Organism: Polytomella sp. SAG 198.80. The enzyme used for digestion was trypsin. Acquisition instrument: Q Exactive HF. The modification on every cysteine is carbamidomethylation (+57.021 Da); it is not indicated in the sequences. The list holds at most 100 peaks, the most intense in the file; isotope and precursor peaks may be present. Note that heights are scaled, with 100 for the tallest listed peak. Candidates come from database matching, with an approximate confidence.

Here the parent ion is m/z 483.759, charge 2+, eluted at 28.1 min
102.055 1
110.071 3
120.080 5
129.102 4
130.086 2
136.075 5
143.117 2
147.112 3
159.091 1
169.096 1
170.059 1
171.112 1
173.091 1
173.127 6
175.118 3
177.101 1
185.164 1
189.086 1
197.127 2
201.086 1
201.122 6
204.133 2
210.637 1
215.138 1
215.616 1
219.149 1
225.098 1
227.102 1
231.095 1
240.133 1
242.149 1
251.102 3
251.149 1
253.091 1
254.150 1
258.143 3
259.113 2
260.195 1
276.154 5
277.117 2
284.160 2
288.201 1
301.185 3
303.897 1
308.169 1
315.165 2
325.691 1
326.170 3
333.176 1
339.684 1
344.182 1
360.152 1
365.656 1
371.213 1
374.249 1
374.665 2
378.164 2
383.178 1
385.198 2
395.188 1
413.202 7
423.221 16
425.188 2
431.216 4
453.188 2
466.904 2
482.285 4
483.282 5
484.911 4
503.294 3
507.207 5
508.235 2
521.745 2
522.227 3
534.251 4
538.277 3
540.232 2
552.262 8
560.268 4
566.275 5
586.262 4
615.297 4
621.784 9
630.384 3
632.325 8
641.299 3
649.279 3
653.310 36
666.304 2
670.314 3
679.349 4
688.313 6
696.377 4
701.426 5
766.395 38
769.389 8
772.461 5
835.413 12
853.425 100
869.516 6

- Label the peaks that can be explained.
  [(147.11, "y1 +K"), (276.15, "y2 +E"), (423.22, "y3 +F"), (552.26, "y4 +E"), (653.31, "y5 +T"), (766.40, "y6 +L"), (853.43, "y7 +S"), (201.12, "b2 +IS"), (129.10, "y1-H2O"), (130.09, "y1-NH3"), (258.14, "y2-H2O"), (534.25, "y4-H2O"), (835.41, "y7-H2O"), (173.13, "a2"), (197.13, "int(LT-H2O)"), (215.14, "int(LT)"), (231.10, "int(TE)"), (277.12, "int(EF)"), (326.17, "int(LTE-H2O)"), (344.18, "int(LTE)"), (360.15, "int(TEF-H2O)"), (378.16, "int(TEF)"), (507.21, "int(TEFE)"), (102.06, "Imm-E"), (120.08, "Imm-F")]

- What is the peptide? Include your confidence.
  #1 ISLTEFEK (firm)

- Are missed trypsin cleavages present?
  Missed cleavages: none.

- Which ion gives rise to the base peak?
  It is y7 at m/z 853.425: the last 7 residues (SLTEFEK), charge 1+.

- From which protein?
  Cytosol aminopeptidase domain-containing protein (PPAR00522_LOCUS12525, A0A7S0V3D5, Polytomella parva), residues 119 to 126.